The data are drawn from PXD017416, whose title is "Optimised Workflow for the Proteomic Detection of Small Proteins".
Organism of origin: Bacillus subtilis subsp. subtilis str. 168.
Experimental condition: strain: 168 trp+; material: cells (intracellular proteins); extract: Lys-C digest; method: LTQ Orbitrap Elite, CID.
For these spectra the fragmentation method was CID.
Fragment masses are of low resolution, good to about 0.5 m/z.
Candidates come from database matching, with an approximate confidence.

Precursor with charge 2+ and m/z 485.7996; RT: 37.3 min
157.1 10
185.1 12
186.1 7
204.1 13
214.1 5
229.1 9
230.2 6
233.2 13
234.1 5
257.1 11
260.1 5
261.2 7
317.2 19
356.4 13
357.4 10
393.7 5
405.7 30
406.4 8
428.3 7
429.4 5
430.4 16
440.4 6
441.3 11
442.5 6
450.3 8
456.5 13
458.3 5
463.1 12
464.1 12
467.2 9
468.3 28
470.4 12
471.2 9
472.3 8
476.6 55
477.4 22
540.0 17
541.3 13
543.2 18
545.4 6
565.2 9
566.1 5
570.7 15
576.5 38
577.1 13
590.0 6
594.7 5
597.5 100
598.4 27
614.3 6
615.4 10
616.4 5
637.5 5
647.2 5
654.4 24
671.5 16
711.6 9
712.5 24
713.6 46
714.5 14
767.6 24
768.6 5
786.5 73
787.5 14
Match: no confident match
Neutral mass: 969.585 Da